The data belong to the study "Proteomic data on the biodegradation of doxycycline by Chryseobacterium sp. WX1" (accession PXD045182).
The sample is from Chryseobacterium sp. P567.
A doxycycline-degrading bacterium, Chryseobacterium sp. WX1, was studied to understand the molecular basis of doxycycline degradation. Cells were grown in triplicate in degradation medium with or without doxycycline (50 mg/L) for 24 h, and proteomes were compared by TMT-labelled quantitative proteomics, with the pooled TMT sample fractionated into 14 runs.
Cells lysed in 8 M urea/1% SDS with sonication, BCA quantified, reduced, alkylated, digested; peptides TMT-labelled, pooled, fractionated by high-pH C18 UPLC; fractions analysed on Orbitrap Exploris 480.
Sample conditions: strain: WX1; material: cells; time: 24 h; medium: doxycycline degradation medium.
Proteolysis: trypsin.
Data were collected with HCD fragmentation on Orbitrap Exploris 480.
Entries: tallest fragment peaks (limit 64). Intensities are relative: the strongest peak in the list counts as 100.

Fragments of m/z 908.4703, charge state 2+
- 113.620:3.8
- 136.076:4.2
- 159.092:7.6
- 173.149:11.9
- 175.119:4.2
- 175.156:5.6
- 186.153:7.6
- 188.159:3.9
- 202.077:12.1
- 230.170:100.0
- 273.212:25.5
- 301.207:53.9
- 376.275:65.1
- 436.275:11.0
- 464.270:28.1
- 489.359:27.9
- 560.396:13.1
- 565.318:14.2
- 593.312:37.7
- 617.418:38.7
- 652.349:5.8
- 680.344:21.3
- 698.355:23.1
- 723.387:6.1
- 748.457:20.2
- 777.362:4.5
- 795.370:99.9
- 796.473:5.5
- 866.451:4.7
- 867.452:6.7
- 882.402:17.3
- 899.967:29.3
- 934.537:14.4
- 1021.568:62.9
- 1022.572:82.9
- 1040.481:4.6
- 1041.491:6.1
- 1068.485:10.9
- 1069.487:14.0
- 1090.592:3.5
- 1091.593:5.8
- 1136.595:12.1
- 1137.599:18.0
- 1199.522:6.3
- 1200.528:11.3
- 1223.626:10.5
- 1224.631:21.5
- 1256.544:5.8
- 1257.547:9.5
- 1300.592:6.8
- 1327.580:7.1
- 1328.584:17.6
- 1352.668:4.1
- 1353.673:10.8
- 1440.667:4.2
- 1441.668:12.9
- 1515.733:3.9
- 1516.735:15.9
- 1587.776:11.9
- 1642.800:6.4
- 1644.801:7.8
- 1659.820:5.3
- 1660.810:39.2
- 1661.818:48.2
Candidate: (tmt)-AYESN(deam)SWMGALK(tmt)
Confidence in the match: almost certain, 99%
Error: -1.0 ppm
Bonds covered: 11 of 11
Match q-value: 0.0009
Source protein: T9SS type A sorting domain-containing protein (EU348_21700, A0A411DTB4)
Observed mass: 1814.926 Da
Stretches of unproven order: none
Fragment annotation:
- 113.620:3.8 unassigned
- 136.076:4.2 imm. Y
- 159.092:7.6 imm. W
- 173.149:11.9 unassigned
- 175.119:4.2 unassigned
- 175.156:5.6 unassigned
- 186.153:7.6 unassigned
- 188.159:3.9 unassigned
- 202.077:12.1 unassigned
- 230.170:100.0 intact tag
- 273.212:25.5 a1
- 301.207:53.9 b1
- 376.275:65.1 y1
- 436.275:11.0 a2
- 464.270:28.1 b2
- 489.359:27.9 y2
- 560.396:13.1 y3
- 565.318:14.2 a3
- 593.312:37.7 b3
- 617.418:38.7 y4
- 652.349:5.8 a4
- 680.344:21.3 b4
- 698.355:23.1 unassigned
- 723.387:6.1 unassigned
- 748.457:20.2 y5
- 777.362:4.5 b5-H2O
- 795.370:99.9 b5
- 796.473:5.5 unassigned
- 866.451:4.7 unassigned
- 867.452:6.7 unassigned
- 882.402:17.3 b6
- 899.967:29.3 unassigned
- 934.537:14.4 y6
- 1021.568:62.9 y7
- 1022.572:82.9 unassigned
- 1040.481:4.6 a7
- 1041.491:6.1 unassigned
- 1068.485:10.9 b7
- 1069.487:14.0 b7 M+1
- 1090.592:3.5 unassigned
- 1091.593:5.8 unassigned
- 1136.595:12.1 y8
- 1137.599:18.0 unassigned
- 1199.522:6.3 b8
- 1200.528:11.3 unassigned
- 1223.626:10.5 y9
- 1224.631:21.5 unassigned
- 1256.544:5.8 b9
- 1257.547:9.5 unassigned
- 1300.592:6.8 unassigned
- 1327.580:7.1 b10
- 1328.584:17.6 unassigned
- 1352.668:4.1 y10
- 1353.673:10.8 unassigned
- 1440.667:4.2 b11
- 1441.668:12.9 unassigned
- 1515.733:3.9 y11
- 1516.735:15.9 unassigned
- 1587.776:11.9 unassigned
- 1642.800:6.4 unassigned
- 1644.801:7.8 unassigned
- 1659.820:5.3 unassigned
- 1660.810:39.2 unassigned
- 1661.818:48.2 unassigned